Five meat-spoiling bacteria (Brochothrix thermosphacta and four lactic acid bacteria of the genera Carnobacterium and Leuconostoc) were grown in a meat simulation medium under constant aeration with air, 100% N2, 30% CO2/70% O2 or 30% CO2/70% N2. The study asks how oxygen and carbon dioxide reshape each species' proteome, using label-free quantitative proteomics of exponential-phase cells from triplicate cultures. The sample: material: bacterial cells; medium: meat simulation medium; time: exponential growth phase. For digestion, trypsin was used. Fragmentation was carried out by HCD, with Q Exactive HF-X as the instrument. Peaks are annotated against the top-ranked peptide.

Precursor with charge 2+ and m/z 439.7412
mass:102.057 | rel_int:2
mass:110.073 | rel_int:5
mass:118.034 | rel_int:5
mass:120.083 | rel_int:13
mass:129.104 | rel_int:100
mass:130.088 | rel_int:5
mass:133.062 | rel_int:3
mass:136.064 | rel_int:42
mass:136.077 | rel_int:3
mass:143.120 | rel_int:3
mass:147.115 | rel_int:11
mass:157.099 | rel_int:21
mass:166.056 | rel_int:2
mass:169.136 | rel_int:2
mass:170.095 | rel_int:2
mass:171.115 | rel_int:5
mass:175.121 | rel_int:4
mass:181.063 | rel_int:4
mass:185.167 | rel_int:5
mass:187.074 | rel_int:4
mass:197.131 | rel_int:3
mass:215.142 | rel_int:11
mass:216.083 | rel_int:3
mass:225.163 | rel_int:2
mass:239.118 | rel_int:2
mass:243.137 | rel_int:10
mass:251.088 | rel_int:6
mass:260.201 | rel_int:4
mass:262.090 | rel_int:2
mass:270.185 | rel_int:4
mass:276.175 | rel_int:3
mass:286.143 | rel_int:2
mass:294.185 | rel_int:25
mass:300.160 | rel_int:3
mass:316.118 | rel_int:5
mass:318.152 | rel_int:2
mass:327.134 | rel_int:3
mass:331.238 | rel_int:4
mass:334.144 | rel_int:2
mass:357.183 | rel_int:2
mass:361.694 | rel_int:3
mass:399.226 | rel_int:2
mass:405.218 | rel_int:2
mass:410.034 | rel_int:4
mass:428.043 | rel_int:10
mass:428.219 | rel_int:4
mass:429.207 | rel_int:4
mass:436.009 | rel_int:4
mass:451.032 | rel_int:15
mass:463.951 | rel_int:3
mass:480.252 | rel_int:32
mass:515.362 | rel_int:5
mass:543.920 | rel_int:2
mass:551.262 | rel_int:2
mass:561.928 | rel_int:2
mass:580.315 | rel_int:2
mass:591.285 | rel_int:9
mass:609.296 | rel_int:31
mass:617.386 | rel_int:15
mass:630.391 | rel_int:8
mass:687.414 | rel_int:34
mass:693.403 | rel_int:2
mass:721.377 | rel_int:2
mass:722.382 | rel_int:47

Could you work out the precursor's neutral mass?
The calculation (m/z − 1.00728) × 2 returns 877.468 Da.

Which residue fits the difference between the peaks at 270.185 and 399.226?
Observed 129.041, residue mass 129.043, matched to glutamate (E).

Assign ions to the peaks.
{"a2": 129.104, "y6": 722.382, "y4": 480.252, "y5": 609.296, "y2": 294.185, "b2": 157.099, "immonium F": 120.083, "y1": 147.115, "internal LE-CO": 215.142, "internal LE": 243.137, "y5-H2O": 591.285, "y1-NH3": 130.088, "internal EGE": 316.118, "b3": 270.185, "internal EG": 187.074, "internal LEGE": 429.207, "y6²⁺": 361.694, "internal LEG": 300.160, "y2-H2O": 276.175, "internal GEF": 334.144, "b4": 399.226, "y3-H2O": 405.218, "immonium E": 102.057}

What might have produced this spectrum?
* GVLEGEFK	99%